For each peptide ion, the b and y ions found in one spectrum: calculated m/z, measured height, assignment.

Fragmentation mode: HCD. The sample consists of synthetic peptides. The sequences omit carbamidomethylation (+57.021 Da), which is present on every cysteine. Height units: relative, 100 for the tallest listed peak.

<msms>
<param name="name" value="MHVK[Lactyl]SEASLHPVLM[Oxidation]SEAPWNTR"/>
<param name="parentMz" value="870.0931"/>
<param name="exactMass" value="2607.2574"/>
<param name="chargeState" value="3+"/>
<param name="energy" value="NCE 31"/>
<mass>269.107 368.175 175.119 673.342 568.291 708.851 1416.694 1220.573 1170.586 390.210 784.366 777.380 744.379 1020.994 1107.489 960.453 1055.519 977.478 751.395 877.438 1388.699 645.319 596.793 610.790 873.421 1121.052 1192.578 1935.930 968.469 1553.753 655.323</mass>
<RelativeIntensity>100 63 52 28 27 23 23 21 21 21 19 14 13 12 11 10 9 7 7 6 6 6 4 3 3 3 2 1 1 1 1</RelativeIntensity>
<annotation>"b2" "b3" "y1" "y5" "b4" "y12++" "y12" "y10" "y20++" "y3" "b6" "y13++" "y6" "y18++" "y9" "y8" "b9" "y17++" "b13++" "y15++" "b12" "b11++" "b10++" "y10++" "y7" "y19++" "b10" "b17" "b17++" "y13" "b5"</annotation>
</msms>

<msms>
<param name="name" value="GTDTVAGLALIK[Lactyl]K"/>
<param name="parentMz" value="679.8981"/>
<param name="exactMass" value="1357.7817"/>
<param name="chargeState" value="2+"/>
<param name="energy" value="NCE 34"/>
<mass>347.229 147.113 885.577 814.540 159.076 375.151 644.434 460.313 573.397 274.103 984.645</mass>
<RelativeIntensity>100 68 55 46 32 31 30 30 21 14 14</RelativeIntensity>
<annotation>"y2" "y1" "y8" "y7" "b2" "b4" "y5" "y3" "y4" "b3" "y9"</annotation>
</msms>

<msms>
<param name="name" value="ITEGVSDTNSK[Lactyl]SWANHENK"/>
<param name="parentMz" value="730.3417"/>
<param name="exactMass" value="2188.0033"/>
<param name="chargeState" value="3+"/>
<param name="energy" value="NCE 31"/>
<mass>215.139 147.113 985.449 261.156 712.337 641.300 898.417 845.377 527.257 401.203 744.347 803.378 1185.565 801.861 344.182 917.421 923.422 702.330 900.413 693.823 390.198</mass>
<RelativeIntensity>100 52 45 41 34 30 23 21 19 17 14 13 11 11 9 8 7 6 6 6 1</RelativeIntensity>
<annotation>"b2" "y1" "y8" "y2" "y6" "y5" "y7" "y14++" "y4" "b4" "y12++" "b8" "y9" "y13++" "b3" "b9" "y16++" "b7" "b16++" "y11++" "y3"</annotation>
</msms>

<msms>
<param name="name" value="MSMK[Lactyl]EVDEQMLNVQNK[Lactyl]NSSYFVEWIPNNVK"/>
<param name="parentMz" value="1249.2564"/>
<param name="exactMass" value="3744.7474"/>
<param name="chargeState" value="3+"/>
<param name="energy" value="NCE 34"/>
<mass>571.320 684.404 999.526 679.279 360.224 870.483 1150.475 1245.663 550.236 893.374 778.347 474.267 1098.594 1281.516 1022.417 147.113 219.080 1495.758 246.181 1582.790 1408.726 1696.833 1607.711 350.120 1394.600 447.191 804.359 641.262</mass>
<RelativeIntensity>100 13 7 6 6 6 5 5 5 4 4 4 4 3 3 3 2 2 2 2 2 1 1 1 1 1 1 1</RelativeIntensity>
<annotation>"y5" "y6" "y8" "b5" "y3" "y7" "b9" "y10" "b4" "b7" "b6" "y4" "y9" "b10" "b8" "y1" "b2" "y12" "y2" "y13" "y11" "y14" "b13" "b3" "b11" "b7++" "b13++" "b10++"</annotation>
</msms>

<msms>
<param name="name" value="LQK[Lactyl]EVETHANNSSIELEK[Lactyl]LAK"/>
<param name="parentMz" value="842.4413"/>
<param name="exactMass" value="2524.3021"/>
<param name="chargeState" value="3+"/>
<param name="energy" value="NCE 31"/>
<mass>242.150 1142.587 863.952 978.008 147.113 902.519 442.266 799.420 1042.529 773.477 813.428 712.344 812.402 660.393 218.150 519.267 531.350 928.473 331.234 1015.603 1417.753 1102.635 1488.790 652.359 1189.667 1206.616 1108.563 611.807 1222.606 571.309 1303.710</mass>
<RelativeIntensity>100 62 52 37 32 31 28 24 24 23 22 19 19 18 16 15 14 13 11 11 9 8 8 8 7 4 4 3 2 1 1</RelativeIntensity>
<annotation>"b2" "y19++" "y15++" "y17++" "y1" "y7" "b3" "b6" "y18++" "y6" "y14++" "b12++" "b14++" "y5" "y2" "b8++" "y4" "y16++" "y3" "y8" "y12" "y9" "y13" "y11++" "y10" "y20++" "b9" "b10++" "b10" "b4" "y11"</annotation>
</msms>

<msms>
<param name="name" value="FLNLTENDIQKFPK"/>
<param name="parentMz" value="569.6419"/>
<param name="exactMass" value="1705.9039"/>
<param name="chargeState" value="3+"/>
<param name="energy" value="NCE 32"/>
<mass>244.166 261.160 723.883 147.113 559.796 610.320 375.203 647.388 1219.632 519.329 391.234 666.862 1118.584 989.541 780.425 495.274 760.472 438.253 875.499 1332.716 718.377 589.334 324.197 260.168 832.420 732.380 1316.684</mass>
<RelativeIntensity>100 79 65 56 47 43 32 31 29 27 25 20 20 18 18 15 11 7 6 5 5 4 3 3 2 1 1</RelativeIntensity>
<annotation>"y2" "b2" "y12++" "y1" "y9++" "y10++" "b3" "y5" "y10" "y4" "y3" "y11++" "y9" "y8" "y13++" "y8++" "y6" "y7++" "y7" "y11" "b6" "b5" "y5++" "y4++" "b7" "b12++" "b11"</annotation>
</msms>